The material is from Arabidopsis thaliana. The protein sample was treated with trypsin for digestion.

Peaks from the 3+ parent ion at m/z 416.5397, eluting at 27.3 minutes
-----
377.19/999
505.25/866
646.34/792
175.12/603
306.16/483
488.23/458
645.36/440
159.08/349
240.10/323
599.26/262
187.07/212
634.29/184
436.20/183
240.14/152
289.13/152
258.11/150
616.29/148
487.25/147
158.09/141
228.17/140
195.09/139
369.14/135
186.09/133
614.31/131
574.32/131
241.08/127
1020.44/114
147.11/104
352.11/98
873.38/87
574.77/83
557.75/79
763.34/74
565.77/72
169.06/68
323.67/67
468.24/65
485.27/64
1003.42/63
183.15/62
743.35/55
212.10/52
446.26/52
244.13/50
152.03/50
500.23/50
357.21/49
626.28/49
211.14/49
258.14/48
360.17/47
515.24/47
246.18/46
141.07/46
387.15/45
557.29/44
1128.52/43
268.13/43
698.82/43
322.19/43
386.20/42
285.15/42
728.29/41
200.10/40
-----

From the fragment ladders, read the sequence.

For precursor m/z 416.5397 and charge 3+: neutral mass 1246.597 Da.

y-ion series, C-terminus onward, starting at 19.018 (water plus a proton):
y1 175.12: +156.10 = R
y2 306.16: +131.04 = M
y3 377.19: +71.03 = A
y4 505.25: +128.06 = Q
y5 634.29: +129.04 = E
y6 763.34: +129.05 = E
y8 1020.44: +257.10 = a gap (could be A + W, or E + Q, in either order)
Going from the last y ion to the whole peptide (MH+): 227.16 = a gap (could be K + V, in either order)

b ladder as read from the N-terminus, with a proton (1.007) as the base:
b2 228.17: +227.16 = a gap (could be K + V, in either order)
b3 357.21: +129.04 = E
b4 485.27: +128.06 = Q
b5 614.31: +129.04 = E
b6 743.35: +129.04 = E

So far the sequence reads <227.16>EQEEQAMR, with masses in place of the unread parts.

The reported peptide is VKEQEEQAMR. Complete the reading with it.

Gap 227.16 -> VK (227.163)
The whole peptide comes to 1246.598 Da, against 1246.597 measured.

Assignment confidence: 99%
Interpreted peaks: 158.09 -> y1-NH3; 175.12 -> y1; 211.14 -> b2-NH3; 228.17 -> b2; 240.10 -> EQ-H2O internal; 240.14 -> KE-H2O internal; 258.11 -> EQ internal; 258.14 -> KE internal; 289.13 -> y2-NH3; 306.16 -> y2; 357.21 -> b3; 360.17 -> y3-NH3; 369.14 -> EQE-H2O internal; 377.19 -> y3; 386.20 -> KEQ internal; 387.15 -> EQE internal; 468.24 -> b4-NH3; 485.27 -> b4; 488.23 -> y4-NH3; 505.25 -> y4; 515.24 -> KEQE internal; 565.77 -> y9-H2O(2+); 574.77 -> y9(2+); 614.31 -> b5; 616.29 -> y5-H2O; 634.29 -> y5; 743.35 -> b6; 763.34 -> y6; 873.38 -> y7-H2O; 1003.42 -> y8-NH3; 1020.44 -> y8